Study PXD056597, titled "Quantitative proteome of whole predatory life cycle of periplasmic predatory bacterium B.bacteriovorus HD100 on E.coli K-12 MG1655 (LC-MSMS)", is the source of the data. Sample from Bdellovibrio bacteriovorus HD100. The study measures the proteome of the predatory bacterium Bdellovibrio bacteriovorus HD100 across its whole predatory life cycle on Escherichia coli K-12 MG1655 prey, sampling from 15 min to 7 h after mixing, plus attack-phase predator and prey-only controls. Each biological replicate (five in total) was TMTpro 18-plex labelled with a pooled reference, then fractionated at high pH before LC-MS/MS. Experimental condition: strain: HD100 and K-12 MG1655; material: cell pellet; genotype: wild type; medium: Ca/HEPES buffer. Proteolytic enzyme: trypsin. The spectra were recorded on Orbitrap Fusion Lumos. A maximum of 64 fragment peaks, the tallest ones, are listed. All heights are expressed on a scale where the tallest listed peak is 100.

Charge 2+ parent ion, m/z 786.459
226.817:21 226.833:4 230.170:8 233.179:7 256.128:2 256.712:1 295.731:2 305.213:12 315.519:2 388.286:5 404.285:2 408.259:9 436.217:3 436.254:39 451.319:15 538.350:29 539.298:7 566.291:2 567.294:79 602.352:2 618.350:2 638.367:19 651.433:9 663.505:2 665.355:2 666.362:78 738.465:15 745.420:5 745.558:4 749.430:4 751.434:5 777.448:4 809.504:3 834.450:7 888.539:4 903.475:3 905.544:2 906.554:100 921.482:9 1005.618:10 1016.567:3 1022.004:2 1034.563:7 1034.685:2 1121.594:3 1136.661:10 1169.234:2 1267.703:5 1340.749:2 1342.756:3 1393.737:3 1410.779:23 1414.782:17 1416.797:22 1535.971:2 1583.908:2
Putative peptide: [TMTpro]-MMVPASISK[TMTpro] (99%)
Modified residues: a TMTpro tag on the N-terminus and a TMTpro tag on K9 | Chemical formula: C57[13C]14H124N12[15N]4O18S2 | Calculated monoisotopic mass: 1570.9072 Da | Intensity explained: 73% | Bond coverage: 8 of 8 | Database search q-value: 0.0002
Fragment matches: [(906.554, "y6"), (567.294, "b2"), (666.362, "b3"), (436.254, "b1"), (538.350, "y2"), (638.367, "a3"), (451.319, "y1"), (738.465, "y4"), (305.213, "tag ion"), (1005.618, "y7"), (1136.661, "y8"), (651.433, "y3"), (408.259, "a1"), (921.482, "b6"), (834.450, "b5"), (539.298, "a2"), (1034.563, "b7"), (777.448, "parent-H2O^2"), (888.539, "y6-H2O"), (809.504, "y5"), (1121.594, "b8"), (903.475, "b6-H2O"), (256.128, "int PAS")]